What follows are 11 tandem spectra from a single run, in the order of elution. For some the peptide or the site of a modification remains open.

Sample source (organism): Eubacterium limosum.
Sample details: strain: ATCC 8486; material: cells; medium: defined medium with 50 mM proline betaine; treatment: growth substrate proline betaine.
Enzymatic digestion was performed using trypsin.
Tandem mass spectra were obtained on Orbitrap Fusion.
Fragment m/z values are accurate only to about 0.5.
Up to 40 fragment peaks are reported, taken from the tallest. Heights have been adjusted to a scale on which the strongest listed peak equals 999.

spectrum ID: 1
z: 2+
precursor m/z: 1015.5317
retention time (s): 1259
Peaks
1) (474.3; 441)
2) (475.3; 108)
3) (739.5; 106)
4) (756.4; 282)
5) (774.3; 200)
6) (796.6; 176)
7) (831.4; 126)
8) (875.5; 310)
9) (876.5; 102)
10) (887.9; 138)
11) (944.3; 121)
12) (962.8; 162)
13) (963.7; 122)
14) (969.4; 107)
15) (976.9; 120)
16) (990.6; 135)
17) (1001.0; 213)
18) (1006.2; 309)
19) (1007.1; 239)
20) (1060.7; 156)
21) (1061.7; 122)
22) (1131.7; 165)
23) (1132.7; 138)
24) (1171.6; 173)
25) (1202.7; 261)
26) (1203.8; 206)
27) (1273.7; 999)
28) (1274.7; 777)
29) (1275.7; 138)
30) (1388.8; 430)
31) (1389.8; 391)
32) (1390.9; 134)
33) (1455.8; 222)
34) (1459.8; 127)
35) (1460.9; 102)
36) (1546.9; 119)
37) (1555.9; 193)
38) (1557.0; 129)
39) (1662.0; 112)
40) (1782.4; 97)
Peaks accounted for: 1202.7: y11 | 1273.7: y12 | 1388.8: y13 | 1459.8: y14 | 756.4: b7 | 1555.9: y15-17 | 739.5: b7-17 | 1006.2: p-18^2 | 1203.8: y11 isotope | 1274.7: y12 isotope | 1389.8: y13 isotope | 1460.9: y14 isotope | 1557.0: y15-17 isotope
Possible sequences:
#1 AEQKLADARAELADIDTAK via the M+1 peak - low
Observed mass: 2029.049 Da (M+1 peak)

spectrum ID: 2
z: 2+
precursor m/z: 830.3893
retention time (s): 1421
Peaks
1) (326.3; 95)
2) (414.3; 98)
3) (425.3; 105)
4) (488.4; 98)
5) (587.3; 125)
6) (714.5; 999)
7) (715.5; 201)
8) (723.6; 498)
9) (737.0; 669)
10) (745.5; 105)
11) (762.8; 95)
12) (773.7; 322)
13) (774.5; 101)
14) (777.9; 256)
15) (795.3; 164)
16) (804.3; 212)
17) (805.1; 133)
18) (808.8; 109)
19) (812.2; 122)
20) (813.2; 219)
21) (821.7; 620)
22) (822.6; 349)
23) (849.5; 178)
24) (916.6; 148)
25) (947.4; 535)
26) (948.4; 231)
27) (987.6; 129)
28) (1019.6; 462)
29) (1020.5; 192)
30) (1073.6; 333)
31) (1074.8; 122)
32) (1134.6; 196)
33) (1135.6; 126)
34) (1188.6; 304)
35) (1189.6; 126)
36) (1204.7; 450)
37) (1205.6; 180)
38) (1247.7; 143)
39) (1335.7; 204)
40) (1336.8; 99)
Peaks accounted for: 425.3: y3 | 1073.6: y8 | 1188.6: y9 | 723.6: y12^2 | 773.7: y13^2 | 587.3: b6 | 714.5: y12-18^2 | 813.2: b8-18 | 821.7: p-18^2 | 1189.6: y9 isotope
Possible sequences:
#1 LTGAEN[Deamidated]EDKYLYDK - low
Observed mass: 1658.764 Da

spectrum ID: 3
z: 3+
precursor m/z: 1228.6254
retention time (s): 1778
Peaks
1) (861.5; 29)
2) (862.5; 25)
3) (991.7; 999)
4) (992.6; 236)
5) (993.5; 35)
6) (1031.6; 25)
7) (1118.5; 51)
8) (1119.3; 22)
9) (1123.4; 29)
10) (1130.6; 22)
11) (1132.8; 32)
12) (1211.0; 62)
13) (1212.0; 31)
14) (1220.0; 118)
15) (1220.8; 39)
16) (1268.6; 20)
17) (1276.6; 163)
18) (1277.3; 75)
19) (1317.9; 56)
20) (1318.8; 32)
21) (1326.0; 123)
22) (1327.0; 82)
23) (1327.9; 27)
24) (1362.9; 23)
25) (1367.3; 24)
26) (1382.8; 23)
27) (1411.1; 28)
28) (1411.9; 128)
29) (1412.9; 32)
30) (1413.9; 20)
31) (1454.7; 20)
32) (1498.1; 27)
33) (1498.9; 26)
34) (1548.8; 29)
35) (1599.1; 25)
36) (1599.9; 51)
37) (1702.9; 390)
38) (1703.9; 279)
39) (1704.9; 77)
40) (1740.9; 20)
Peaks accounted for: 861.5: y9 | 1031.6: y11 | 1130.6: y12 | 1276.6: y26^2 | 1326.0: y27^2 | 1382.8: y28^2 | 1454.7: y30^2 | 1548.8: y32^2 | 1362.9: b27^2 | 1740.9: b35^2 | 1220.0: y25^2 or b24-17^2
Possible sequences:
#1 EEEVTTSSGIVLPGSAQEKPQQ[Deamidated]GTVVAVGSGEIVDGK - very low
#2 EEEVTTSSGIVLPGSAQEKPQ[Deamidated]QGTVVAVGSGEIVDGK - very low
#3 EEEVTTSSGIVLPGSAQ[Deamidated]EKPQQGTVVAVGSGEIVDGK - very low
Observed mass: 3682.854 Da

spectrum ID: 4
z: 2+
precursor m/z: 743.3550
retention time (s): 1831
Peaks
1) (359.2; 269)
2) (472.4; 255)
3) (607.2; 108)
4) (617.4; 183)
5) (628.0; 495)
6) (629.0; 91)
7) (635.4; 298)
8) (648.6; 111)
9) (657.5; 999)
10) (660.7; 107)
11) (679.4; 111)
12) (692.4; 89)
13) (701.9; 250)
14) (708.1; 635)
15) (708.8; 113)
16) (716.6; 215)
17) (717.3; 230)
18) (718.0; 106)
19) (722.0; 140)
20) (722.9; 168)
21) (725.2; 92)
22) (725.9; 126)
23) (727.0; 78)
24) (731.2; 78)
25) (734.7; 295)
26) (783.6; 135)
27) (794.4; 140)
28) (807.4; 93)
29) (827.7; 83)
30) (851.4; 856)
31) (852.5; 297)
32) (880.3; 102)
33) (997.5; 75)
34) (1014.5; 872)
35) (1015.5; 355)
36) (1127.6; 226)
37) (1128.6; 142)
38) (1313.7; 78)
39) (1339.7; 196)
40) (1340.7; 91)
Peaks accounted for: 679.4: y6 | 794.4: y7 | 851.4: y8 | 1014.5: y9 | 1127.6: y10 | 1313.7: y11 | 657.5: y11^2 | 359.2: b3 | 472.4: b4 | 635.4: b5 | 692.4: b6 | 807.4: b7 | 1339.7: b12 | 997.5: y9-17 | 617.4: b5-18 | 734.7: p-18^2 | 852.5: y8 isotope | 1015.5: y9 isotope | 1128.6: y10 isotope | 1340.7: b12 isotope
Possible sequences:
#1 TAWLYGDGNN[Deamidated]FVK - low
#2 TAWLYGDGN[Deamidated]NFVK - low
Observed mass: 1484.695 Da

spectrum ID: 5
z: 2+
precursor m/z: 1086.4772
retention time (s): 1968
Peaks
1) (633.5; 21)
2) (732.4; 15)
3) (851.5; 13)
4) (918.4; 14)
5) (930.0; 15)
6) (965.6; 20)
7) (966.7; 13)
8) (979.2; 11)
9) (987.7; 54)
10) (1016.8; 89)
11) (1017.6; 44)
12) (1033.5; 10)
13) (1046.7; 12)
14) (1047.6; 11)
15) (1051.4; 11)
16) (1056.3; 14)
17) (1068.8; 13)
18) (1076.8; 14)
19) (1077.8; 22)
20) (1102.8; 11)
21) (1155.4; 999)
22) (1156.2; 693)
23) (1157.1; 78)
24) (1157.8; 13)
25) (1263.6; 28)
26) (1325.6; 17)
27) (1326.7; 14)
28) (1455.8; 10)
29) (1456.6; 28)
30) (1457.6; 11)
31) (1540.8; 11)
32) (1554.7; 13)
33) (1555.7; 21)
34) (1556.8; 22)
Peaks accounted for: 633.5: y5 | 1263.6: y10 | 987.7: y16^2 | 1077.8: p-18^2
Possible sequences:
#1 VVFN[Deamidated]GNNYSEEWVEEAER - moderate
#2 VVFNGN[Deamidated]NYSEEWVEEAER - very low
Observed mass: 2170.940 Da

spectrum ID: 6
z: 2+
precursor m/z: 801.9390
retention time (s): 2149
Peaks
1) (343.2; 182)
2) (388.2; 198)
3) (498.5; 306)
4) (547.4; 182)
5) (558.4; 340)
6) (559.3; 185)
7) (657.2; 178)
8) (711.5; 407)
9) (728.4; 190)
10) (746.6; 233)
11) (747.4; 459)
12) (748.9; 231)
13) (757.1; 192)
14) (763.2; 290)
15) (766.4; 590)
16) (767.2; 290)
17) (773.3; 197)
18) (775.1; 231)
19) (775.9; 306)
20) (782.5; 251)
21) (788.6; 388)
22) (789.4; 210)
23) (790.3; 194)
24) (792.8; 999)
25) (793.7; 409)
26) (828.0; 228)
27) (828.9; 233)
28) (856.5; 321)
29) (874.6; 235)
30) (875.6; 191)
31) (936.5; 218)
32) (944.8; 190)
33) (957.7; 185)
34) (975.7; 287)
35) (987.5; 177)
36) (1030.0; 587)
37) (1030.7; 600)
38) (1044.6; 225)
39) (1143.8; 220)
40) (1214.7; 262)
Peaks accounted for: 388.2: y3 | 558.4: y5 | 746.6: y7 | 874.6: y8 | 987.5: y9 | 766.4: y14^2 | 728.4: b7 | 856.5: b8 | 957.7: b9 | 1044.6: b10 | 1214.7: b12 | 757.1: y14-18^2 | 792.8: p-18^2
Possible sequences:
#1 ALMDALLQTSGLNVR via the M+1 peak - very high
Chemical formula: C68H120N20O22S
Observed mass: 1601.863 Da (M+1 peak)

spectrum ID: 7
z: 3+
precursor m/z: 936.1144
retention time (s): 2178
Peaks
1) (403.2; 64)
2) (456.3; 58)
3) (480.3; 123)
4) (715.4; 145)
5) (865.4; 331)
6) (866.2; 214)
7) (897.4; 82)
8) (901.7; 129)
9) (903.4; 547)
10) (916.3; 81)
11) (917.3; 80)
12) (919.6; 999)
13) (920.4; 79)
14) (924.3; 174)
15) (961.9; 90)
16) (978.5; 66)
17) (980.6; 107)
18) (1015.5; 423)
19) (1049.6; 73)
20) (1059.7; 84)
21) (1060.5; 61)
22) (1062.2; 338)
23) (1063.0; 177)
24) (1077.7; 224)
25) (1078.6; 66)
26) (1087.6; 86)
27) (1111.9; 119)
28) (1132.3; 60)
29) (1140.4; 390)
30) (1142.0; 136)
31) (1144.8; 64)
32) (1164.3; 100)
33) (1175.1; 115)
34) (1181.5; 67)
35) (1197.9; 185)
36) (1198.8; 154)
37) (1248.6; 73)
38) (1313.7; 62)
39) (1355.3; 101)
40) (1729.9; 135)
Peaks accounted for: 480.3: y4 | 1015.5: y8 | 1313.7: y12 | 1729.9: y16 | 865.4: y16^2 | 980.6: y18^2 | 1062.2: y19^2 | 1111.9: y20^2 | 1140.4: y21^2 | 1197.9: y22^2 | 1248.6: y23^2 | 903.4: y25^3 | 978.5: b9 | 1077.7: b10 | 1164.3: b22^2 | 897.4: y25-18^3 | 1059.7: b10-18 | 1049.6: a10 | 1078.6: b10 isotope
Possible sequences:
#1 VPDTN[Deamidated]GVYMVPAFTGLGAPHWDAYAR - moderate
Observed mass: 2805.321 Da

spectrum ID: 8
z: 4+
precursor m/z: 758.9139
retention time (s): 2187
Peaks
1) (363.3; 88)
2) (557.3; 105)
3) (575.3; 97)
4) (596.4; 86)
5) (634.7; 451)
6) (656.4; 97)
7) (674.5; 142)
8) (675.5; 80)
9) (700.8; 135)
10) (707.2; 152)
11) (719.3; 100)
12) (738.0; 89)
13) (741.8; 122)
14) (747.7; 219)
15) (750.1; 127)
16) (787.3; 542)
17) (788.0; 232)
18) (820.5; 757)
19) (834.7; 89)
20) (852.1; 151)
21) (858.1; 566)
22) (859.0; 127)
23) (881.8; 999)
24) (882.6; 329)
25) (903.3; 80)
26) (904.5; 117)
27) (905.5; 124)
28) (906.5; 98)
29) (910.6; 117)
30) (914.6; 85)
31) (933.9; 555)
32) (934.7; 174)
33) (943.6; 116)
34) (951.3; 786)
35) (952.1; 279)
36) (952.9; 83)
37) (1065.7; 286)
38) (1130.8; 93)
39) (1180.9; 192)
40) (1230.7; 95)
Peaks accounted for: 951.3: y18^2 | 634.7: y18^3 | 1065.7: y20^2 | 787.3: y22^3 | 820.5: y23^3 | 858.1: y24^3 | 881.8: y25^3 | 914.6: y26^3 | 933.9: y27^3 | 575.3: b6 | 674.5: b7 | 834.7: b17^2 | 557.3: b6-18 | 656.4: b7-18 | 910.6: b19-18^2 | 903.3: y17^2 or b9 | 675.5: b7 isotope
Possible sequences:
#1 SFGVALVTQDIPGVAVIIGEHKDPEQ[Deamidated]LAK - low
#2 SFGVALVTQ[Deamidated]DIPGVAVIIGEHKDPEQLAK - very low
#3 SFGVALVTQDIPGVAVIIGEHKDPEQLAK via the M+1 peak - very low
Observed mass: 3031.626 Da

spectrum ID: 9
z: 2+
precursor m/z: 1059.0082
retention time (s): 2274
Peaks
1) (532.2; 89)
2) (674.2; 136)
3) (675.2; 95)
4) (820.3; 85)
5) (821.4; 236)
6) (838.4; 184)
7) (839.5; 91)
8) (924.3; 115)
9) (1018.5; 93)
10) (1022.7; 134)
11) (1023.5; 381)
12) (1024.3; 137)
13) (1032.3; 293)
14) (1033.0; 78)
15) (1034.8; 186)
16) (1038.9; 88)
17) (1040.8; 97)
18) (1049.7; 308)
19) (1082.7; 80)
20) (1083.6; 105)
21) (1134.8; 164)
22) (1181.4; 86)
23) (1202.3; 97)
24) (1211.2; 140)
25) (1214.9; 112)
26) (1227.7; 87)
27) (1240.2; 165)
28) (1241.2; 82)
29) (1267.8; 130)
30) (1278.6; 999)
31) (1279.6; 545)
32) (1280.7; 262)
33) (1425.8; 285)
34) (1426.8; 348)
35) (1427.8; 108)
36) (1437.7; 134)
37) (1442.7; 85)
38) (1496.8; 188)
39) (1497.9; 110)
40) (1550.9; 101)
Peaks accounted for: 1082.7: y9 | 1278.6: y11 | 1425.8: y12 | 1496.8: y13 | 838.4: b8 | 532.2: b5-17 | 674.2: b7-17 | 820.3: b8-18 | 821.4: b8-17 | 1049.7: p-18^2 | 839.5: b8 isotope | 1279.6: y11 isotope | 1497.9: y13 isotope
Possible sequences:
#1 QSEGFAAFPVSC[Carbamidomethyl]EIFADIK via the M+1 peak - high
Chemical formula: C96H142N22O30S
Observed mass: 2116.002 Da (M+1 peak)

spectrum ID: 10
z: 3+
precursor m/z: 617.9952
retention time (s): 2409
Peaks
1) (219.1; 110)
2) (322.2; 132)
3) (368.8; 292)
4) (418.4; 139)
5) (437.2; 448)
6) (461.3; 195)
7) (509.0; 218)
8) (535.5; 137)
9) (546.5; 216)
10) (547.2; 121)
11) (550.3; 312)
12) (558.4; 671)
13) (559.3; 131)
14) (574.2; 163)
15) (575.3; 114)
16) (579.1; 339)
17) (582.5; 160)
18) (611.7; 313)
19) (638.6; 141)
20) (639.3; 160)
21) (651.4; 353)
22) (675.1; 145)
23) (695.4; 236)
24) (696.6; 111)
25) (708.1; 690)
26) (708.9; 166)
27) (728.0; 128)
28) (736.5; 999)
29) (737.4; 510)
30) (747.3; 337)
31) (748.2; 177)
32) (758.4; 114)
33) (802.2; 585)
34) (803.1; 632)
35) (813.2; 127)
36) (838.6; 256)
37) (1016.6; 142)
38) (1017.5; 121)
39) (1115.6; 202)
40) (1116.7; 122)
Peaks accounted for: 322.2: y2 | 437.2: y3 | 219.1: y3^2 | 550.3: y4 | 736.5: y5 | 368.8: y5^2 | 418.4: y6^2 | 813.2: y13^2 | 582.5: b5 | 639.3: b6 | 1016.6: b9 | 509.0: b9^2 | 1115.6: b10 | 558.4: b10^2 | 651.4: b11^2 | 708.1: b12^2 | 611.7: p-18^3 | 737.4: y5 isotope | 1116.7: b10 isotope
Possible sequences:
#1 LIEPEGTYLVWLDFR via the M+1 peak - very high
Chemical formula: C89H131N19O24
Observed mass: 1850.964 Da (M+1 peak)

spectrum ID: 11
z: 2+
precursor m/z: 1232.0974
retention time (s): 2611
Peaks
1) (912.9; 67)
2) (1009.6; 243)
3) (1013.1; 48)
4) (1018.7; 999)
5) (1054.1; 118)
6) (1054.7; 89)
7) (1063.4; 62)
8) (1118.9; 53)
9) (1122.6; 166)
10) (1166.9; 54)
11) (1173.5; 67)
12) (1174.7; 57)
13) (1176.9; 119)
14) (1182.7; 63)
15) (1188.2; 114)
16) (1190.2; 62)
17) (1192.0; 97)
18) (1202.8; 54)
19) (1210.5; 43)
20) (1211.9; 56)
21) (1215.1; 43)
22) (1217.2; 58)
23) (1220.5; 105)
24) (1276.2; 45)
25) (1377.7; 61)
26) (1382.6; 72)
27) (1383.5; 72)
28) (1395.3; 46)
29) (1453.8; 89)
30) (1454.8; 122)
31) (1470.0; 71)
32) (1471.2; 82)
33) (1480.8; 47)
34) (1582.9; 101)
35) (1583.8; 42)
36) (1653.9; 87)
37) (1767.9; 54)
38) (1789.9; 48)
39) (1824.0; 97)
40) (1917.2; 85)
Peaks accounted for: 1009.6: y9 | 1122.6: y10 | 1382.6: y12 | 1453.8: y13 | 1582.9: y14 | 1653.9: y15 | 1824.0: y17 | 1018.7: y19^2 | 1054.1: y20^2 | 1182.7: y22^2 | 1454.8: b14 | 1917.2: b18 | 1063.4: b11-18 | 1383.5: y12 isotope | 1583.8: y14 isotope
Possible sequences:
#1 VQEAPN[Deamidated]GLAEAFIIGEEFIGDDK - high
Chemical formula: C110H167N25O39
Observed mass: 2462.180 Da